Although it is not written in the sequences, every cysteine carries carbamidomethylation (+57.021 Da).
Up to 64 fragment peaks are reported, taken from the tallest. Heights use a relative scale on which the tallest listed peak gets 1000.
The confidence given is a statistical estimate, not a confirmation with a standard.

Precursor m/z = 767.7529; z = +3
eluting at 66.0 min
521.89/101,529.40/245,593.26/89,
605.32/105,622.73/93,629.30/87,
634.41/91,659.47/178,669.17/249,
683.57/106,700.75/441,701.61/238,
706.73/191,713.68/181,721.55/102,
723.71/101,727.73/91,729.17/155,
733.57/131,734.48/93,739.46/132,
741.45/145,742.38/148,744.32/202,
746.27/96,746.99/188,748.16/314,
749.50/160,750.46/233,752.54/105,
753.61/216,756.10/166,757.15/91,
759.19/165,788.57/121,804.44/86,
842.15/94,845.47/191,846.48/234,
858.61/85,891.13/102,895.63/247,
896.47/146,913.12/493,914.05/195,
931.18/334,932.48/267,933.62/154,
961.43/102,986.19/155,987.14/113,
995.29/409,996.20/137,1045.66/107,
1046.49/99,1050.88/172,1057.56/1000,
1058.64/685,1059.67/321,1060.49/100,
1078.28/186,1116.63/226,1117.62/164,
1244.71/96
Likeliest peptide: ALQQAVDALLAKPDADTLQAAR with a sodium ion in place of a proton (+21.982 Da); the site is not settled
P(correct): 0.90
Measured neutral mass: 2300.237 Da
Fragment ions: y6 = 659.47, y8 +AD = 845.47, y10 +PD = 1057.56, y10(2+) = 529.40, y17(2+) = 895.63, y18(2+) +A = 931.18, y19(2+) +Q = 995.29, b9 = 932.48, b10 +L = 1045.66, b11 +A = 1116.63, b12 +K = 1244.71, b14(2+) +PD = 729.17, y11(2+) or b6-H2O = 593.26, b9 13C = 933.62, y10 13C = 1058.64, b11 13C = 1117.62

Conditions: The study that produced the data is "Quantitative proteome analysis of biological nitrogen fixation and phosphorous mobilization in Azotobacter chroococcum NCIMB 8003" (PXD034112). Recorded for this sample: organism: Azotobacter chroococcum; strain: NCIMB 8003; material: cells. Peptides were generated by digestion with trypsin. How were the spectra acquired? On Orbitrap Fusion, using CID. Expect fragment mass errors of up to 0.5 m/z.